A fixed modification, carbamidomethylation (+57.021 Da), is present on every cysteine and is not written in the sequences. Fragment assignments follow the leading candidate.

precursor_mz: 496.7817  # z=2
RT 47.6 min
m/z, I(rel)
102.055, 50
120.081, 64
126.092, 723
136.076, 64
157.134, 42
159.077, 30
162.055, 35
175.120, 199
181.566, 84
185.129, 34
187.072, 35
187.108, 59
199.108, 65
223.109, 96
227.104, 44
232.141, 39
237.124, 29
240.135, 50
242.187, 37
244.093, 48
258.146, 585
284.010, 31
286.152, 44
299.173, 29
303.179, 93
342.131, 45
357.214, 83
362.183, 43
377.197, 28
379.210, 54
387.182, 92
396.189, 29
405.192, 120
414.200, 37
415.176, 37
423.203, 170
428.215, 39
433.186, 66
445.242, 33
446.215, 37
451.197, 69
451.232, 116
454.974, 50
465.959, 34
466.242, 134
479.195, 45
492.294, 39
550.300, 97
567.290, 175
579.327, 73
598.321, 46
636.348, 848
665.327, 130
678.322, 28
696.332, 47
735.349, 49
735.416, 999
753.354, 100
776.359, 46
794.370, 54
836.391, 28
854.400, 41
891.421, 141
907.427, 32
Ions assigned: 735.416 y7+; 636.348 y6+; 126.092 imm(K(ac)-NH3); 258.146 b2+; 175.120 y1+; 357.214 b3+; 579.327 y5+; 199.108 b4-NH3++; 120.081 imm(F); 379.210 y3+; 240.135 b2-H2O+; 362.183 y3-NH3+; 492.294 y4+; 232.141 y2+
Proposed sequence: SK(ac)VGSIFGR, probability 98%
Formula: C44H73N13O13
Calculated monoisotopic mass: 991.5451 Da
Share of listed intensity explained: 56%
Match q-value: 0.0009
Protein match: Suppressor of yeast profilin deletion (SYP1, P25623)
Protein positions: 343-351
Protein's organism: Saccharomyces cerevisiae
Precursor neutral mass: 991.549 Da
Stretches of unproven order: S1-K2

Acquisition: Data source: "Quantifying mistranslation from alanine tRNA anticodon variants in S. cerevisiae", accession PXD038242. The sample was taken from Saccharomyces cerevisiae. The sample: material: cells; medium: medium lacking leucine and uracil. Cleavage enzyme: trypsin. Instrument = Orbitrap Eclipse; fragmentation = HCD.